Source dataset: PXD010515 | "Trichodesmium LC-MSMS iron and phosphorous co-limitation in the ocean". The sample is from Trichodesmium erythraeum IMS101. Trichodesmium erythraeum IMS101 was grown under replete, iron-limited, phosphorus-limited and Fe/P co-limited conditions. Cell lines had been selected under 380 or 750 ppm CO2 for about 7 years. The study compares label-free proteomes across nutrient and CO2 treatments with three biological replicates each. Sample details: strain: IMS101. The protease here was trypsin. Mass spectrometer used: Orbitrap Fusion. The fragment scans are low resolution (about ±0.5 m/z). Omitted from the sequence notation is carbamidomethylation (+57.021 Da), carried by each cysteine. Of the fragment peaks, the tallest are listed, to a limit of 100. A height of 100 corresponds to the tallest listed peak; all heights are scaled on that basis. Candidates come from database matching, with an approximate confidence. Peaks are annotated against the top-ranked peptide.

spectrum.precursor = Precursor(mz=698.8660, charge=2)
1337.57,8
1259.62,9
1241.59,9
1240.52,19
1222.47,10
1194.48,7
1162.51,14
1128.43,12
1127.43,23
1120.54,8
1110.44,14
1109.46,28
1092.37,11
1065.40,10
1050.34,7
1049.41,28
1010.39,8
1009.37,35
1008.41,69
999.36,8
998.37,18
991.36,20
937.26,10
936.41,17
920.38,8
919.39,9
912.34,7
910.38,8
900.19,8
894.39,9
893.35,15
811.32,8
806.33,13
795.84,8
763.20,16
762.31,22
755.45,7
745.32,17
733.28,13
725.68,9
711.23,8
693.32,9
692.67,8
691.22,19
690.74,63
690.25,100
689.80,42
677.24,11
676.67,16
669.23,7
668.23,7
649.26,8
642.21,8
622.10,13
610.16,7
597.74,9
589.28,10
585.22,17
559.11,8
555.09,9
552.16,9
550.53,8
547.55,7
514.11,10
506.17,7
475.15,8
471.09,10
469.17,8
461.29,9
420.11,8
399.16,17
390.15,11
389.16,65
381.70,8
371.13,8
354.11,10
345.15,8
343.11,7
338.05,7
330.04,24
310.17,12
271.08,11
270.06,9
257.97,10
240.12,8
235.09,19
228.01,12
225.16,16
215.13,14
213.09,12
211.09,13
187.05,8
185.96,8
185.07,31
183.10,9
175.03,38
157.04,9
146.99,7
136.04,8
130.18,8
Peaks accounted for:
y1: 175.03
y3: 389.16
y8: 998.37
y9: 1127.43
y10: 1240.52
b2: 270.06
b3: 399.16
b5: 649.26
b6: 762.31
b6 2+: 381.70
b7: 893.35
b8: 1008.41
b9: 1109.46
b10: 1222.47
y1-H2O: 157.04
y2-NH3: 271.08
b4-NH3: 469.17
b6-NH3: 745.32
b8-NH3: 991.36
b9-NH3: 1092.37
a10: 1194.48
p-H2O 2+: 690.25
p-NH3 2+: 690.74
imm. Y: 136.04
y3 isotope: 390.15
y8 isotope: 999.36
b8 isotope: 1009.37
y9 isotope: 1128.43
y10 isotope: 1241.59
First choice: RLESYLMDTIR 99%
Elemental formula: C60H101N17O19S
Precursor error: -0.4 ppm
Explained intensity: 46%
Bonds covered: 9 of 10
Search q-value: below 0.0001
Protein match: Histidine--tRNA ligase (hisS, Q117Y8)
Position in protein: 24-34
Taxon: Trichodesmium erythraeum
Observed mass: 1395.717 Da